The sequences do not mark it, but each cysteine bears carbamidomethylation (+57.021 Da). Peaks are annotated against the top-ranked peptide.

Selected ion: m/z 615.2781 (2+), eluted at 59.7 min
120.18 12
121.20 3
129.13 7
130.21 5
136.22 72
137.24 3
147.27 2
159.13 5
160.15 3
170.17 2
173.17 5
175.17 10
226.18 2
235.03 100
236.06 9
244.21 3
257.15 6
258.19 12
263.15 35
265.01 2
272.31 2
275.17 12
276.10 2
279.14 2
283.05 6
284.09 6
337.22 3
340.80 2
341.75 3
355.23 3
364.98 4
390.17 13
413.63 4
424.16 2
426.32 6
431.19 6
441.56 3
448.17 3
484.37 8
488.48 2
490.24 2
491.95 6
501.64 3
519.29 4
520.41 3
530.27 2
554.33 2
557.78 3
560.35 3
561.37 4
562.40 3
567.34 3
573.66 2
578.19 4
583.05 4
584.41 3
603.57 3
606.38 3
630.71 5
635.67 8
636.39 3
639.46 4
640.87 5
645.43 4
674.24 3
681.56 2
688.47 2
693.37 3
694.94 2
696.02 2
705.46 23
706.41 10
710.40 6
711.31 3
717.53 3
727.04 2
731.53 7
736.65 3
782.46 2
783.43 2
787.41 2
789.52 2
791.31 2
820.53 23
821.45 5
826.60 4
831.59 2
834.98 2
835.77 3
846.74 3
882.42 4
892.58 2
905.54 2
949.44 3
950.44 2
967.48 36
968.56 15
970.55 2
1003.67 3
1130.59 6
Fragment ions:
ion	m/z
y1 +K	147.27
y2 +Q	275.17
y3 +D	390.17
y4 +E	519.29
y5 +W	705.46
y6 +D	820.53
y7 +F	967.48
y8 +Y	1130.59
b2 +VY	263.15
y1-H2O	129.13
y2-H2O	257.15
y2-NH3	258.19
y7-H2O	949.44
b5-H2O	693.37
a2	235.03
imm F	120.18
imm Y	136.22
imm W	159.13
y5 iso1	706.41
y6 iso1	821.45
y7 iso1	968.56
Match: VYFDWEDQK
Chance of being right: 0.99
Molecular formula: C58H76N12O18
Precursor error: +1.3 ppm
Share of listed intensity explained: 59%
Backbone bonds with an ion: 8 of 8
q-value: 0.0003
Measured neutral mass: 1228.542 Da
Order not shown by the fragments: none

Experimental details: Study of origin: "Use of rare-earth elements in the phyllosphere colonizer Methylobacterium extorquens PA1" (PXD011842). Sample organism: Methylorubrum extorquens PA1. Enzymatic digestion was performed using trypsin. MS2 spectra: HCD, acquired on Orbitrap Fusion. Fragments were measured at unit resolution, so match them within 0.5 m/z.